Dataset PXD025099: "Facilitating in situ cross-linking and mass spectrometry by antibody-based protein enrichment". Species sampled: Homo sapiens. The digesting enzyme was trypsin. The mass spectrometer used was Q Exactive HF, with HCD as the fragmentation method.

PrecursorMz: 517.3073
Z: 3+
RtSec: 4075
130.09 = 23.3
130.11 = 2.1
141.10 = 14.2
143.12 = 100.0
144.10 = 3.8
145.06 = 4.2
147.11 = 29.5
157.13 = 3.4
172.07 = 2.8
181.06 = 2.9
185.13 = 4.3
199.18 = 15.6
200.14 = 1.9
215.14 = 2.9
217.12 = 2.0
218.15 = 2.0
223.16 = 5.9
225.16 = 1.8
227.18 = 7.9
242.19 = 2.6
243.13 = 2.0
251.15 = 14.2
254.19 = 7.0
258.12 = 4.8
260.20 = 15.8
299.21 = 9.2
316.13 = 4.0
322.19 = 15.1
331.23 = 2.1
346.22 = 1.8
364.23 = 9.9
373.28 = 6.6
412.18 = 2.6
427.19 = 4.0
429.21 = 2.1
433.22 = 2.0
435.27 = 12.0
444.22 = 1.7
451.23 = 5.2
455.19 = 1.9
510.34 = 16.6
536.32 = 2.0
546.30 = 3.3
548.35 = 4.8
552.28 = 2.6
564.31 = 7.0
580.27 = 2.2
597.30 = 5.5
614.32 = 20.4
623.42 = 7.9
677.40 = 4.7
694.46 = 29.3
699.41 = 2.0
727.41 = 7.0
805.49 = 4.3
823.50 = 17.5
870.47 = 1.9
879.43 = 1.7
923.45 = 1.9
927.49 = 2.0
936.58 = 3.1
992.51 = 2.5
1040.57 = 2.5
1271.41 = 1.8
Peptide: (+57.02)-LKGSGNLEAIHIIK 65%; other 35%
Peaks accounted for:
147.11 y1+
260.20 y2+
373.28 y3+
510.34 y4+
623.42 y5+
694.46 y6+
823.50 y7+
936.58 y8+
299.21 b2+
614.32 b6+
727.41 b7+
927.49 b9+
1040.57 b10+
130.09 y1-NH3+
242.19 y2-H2O+
805.49 y7-H2O+
141.10 b2-H2O++
597.30 b6-NH3+
143.12 a1+
699.41 a7+
145.06 internal-GS
157.13 internal-AI-CO
172.07 internal-GN
185.13 internal-AI
199.18 internal-II-CO
215.14 internal-LE-CO
223.16 internal-IH-CO
227.18 internal-II
243.13 internal-LE
251.15 internal-IH
316.13 internal-GSGN
322.19 internal-AIH
364.23 internal-IHI
435.27 internal-AIHI
451.23 internal-EAIH